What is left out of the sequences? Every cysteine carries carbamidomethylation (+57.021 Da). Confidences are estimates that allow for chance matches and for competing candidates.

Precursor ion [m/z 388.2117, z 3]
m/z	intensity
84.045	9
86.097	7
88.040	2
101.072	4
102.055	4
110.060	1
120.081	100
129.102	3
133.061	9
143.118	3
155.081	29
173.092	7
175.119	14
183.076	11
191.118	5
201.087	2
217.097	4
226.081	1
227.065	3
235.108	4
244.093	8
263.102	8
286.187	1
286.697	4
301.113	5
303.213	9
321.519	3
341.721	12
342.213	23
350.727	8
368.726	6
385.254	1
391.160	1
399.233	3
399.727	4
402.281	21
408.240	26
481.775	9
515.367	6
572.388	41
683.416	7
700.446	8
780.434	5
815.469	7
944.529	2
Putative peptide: EAFDQGIVKR (prob. 99%)
PTMs: none
Formula: C51H83N15O16
Calculated monoisotopic mass: 1161.6142 Da
Explained intensity: 82%
Backbone bonds with an ion: 8 of 9
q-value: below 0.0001
Species: Sordaria macrospora
Order taken from the database: E1-A2
Labelled peaks:
84.045	9	immonium E-H2O
86.097	7	immonium L/I
88.040	2	immonium D
101.072	4	immonium Q
102.055	4	a1
110.060	1	?
120.081	100	immonium F
129.102	3	?
133.061	9	?
143.118	3	?
155.081	29	?
173.092	7	a2
175.119	14	y1
183.076	11	b2-H2O
191.118	5	?
201.087	2	b2
217.097	4	?
226.081	1	?
227.065	3	?
235.108	4	internal-FD-CO
244.093	8	internal-DQ
263.102	8	internal-FD
286.187	1	y2-NH3
286.697	4	y5++
301.113	5	internal-DQG
303.213	9	y2
321.519	3	y8+++
341.721	12	?
342.213	23	y6-NH3++
350.727	8	y6++
368.726	6	?
385.254	1	y3-NH3
391.160	1	internal-FDQ
399.233	3	y7-H2O++
399.727	4	y7-NH3++
402.281	21	y3
408.240	26	y7++
481.775	9	y8++
515.367	6	y4
572.388	41	y5
683.416	7	y6-NH3
700.446	8	y6
780.434	5	?
815.469	7	y7
944.529	2	y8-H2O

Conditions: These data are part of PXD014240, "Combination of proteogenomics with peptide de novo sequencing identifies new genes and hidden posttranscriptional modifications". The origin of the sample is Sordaria macrospora. Experimental condition: strain: R19027 (wild type); genotype: wild type; genome: PRJNA391581; material: mycelium; time: 7 days; medium: BMM liquid medium; method: trypsin digestion, pH 8. The peptides result from digestion with trypsin.